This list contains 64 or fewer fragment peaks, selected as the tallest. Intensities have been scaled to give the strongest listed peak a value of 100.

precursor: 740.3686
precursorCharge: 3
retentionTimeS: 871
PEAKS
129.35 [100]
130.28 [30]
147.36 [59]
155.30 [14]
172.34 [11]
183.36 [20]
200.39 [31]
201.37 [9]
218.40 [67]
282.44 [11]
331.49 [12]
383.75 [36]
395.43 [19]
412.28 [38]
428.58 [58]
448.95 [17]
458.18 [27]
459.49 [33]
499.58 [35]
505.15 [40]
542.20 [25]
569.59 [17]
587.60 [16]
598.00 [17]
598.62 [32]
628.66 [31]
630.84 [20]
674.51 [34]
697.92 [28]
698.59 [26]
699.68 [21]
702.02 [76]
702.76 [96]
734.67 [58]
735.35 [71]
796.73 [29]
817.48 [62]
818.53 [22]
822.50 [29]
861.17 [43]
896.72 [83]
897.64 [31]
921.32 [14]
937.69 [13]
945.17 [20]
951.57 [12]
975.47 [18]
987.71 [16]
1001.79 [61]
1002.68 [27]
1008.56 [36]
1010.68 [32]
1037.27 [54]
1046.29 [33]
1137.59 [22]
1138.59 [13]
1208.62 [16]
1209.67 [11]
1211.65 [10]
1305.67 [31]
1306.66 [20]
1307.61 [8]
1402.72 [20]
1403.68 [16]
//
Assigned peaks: 147.36 is y(1) +K | 218.40 is y(2) +A | 331.49 is y(3) +I | 428.58 is y(4) +P | 499.58 is y(5) +A | 628.66 is y(6) +E | 822.50 is y(8) +GH | 951.57 is y(9) +E | 1008.56 is y(10) +G | 505.15 is y(10) 2+ | 1137.59 is y(11) +E | 1208.62 is y(12) +A | 1305.67 is y(13) +P | 1402.72 is y(14) +P | 702.02 is y(14) 2+ | 1010.68 is y(20) 2+ | 1046.29 is y(21) 2+ +A | 697.92 is y(21) 3+ | 200.39 is b(2) +KA | 459.49 is b(5) +SGD | 587.60 is b(6) +K | 458.18 is b(9) 2+ +ETP | 542.20 is b(11) 2+ +PA | 1211.65 is b(12) +E | 796.73 is b(16) 2+ | 861.17 is b(17) 2+ +E | 896.72 is b(18) 2+ +A | 945.17 is b(19) 2+ +P | 1001.79 is b(20) 2+ +I | 1037.27 is b(21) 2+ +A | 129.35 is y(1)-H2O | 183.36 is b(2)-NH3 | 698.59 is b(7)-H2O | 172.34 is a(2) | 569.59 is y(11) 2+ or b(6)-H2O | 734.67 is prec-H2O 3+ | 1138.59 is y(11) isotope | 1209.67 is y(12) isotope | 1306.66 is y(13) isotope | 1403.68 is y(14) isotope
Candidate sequences:
  KASGDKETPPAEGEGHEAPIAK (confidence 99%)
Modifications: none; Chemical formula: C94H151N27O35; Error: -1.2 ppm; Bonds covered: 17 of 21; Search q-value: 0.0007; Source protein: SH3 and PX domain-containing protein 2A (SH3PXD2A, Q5TCZ1); Organism: Homo sapiens; Residues the ladder does not order: S3-D5, E7-T8, G15-H16

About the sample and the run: In terms of species, the sample is from Homo sapiens. Interactome study of the invadopodia scaffold protein TKS5 (SH3PXD2A) in MDA-MB-231 breast cancer cells plated for 90 min on fibrillar type I collagen. Anti-GFP immunoprecipitates from cells stably expressing TKS5-GFP were compared with those from parental cells not expressing TKS5-GFP, in biological triplicate. Conditions of this sample: strain: MDA-MB-231; material: cell lysate; treatment: plated on fibrillar type I collagen; time: 90 min on collagen; extract: anti-GFP immunoprecipitation (GFP-Trap), on-bead digest. The protease here was trypsin. Acquired on Orbitrap Fusion with HCD. Fragments were measured at unit resolution, so match them within 0.5 m/z.